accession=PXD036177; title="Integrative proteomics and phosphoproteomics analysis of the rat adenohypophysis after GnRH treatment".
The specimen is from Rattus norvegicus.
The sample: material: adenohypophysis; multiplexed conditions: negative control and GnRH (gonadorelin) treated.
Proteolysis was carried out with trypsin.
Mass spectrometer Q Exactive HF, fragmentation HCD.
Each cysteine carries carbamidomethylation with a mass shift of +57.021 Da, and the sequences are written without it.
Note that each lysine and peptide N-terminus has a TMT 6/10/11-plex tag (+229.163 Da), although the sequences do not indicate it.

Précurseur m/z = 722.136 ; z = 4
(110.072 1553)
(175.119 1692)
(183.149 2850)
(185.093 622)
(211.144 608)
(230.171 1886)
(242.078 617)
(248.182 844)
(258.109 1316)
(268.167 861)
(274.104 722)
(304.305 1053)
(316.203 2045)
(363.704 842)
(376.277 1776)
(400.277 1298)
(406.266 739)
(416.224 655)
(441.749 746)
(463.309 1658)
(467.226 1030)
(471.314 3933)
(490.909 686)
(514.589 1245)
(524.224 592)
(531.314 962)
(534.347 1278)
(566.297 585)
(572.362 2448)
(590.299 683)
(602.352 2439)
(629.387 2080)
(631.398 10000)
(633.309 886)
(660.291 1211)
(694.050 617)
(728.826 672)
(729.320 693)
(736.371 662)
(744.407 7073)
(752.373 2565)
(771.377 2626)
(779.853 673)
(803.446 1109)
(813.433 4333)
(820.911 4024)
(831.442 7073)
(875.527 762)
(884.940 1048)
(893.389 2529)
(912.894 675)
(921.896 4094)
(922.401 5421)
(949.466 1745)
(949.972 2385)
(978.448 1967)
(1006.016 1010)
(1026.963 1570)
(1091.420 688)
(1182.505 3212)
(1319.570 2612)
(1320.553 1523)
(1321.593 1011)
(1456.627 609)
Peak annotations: y1 +K at 376.28, y2 +S at 463.31, y3 +A at 534.35, y4 +P at 631.40, y4^2+ at 316.20, y6 +MI at 875.53, b13^3+ at 490.91, b14^2+ +A at 771.38, b14^3+ at 514.59, b15^2+ +V at 820.91, b16^2+ +Q at 884.94, b16^3+ at 590.30, b17^2+ +E at 949.47, b17^3+ at 633.31, b18^2+ +I at 1006.02, b20^3+ +MI at 752.37, imm(H) at 110.07, cleaved tag at 230.17, b17^2+ 13C at 949.97
Shortlist:
#1 PAPGFHHGDGPGNAVQEIMIPASK (confidence 0.90)
Elemental formula: C123[13C]8H203N33[15N]2O36S | Bonds covered: 10 of 23 | Protein match: Far upstream element-binding protein 1 (Fubp1, Q32PX7) | Residues: 168-191 | Observed mass: 2884.515 Da | Residues whose order the peaks leave open: P1-N13, M19-I20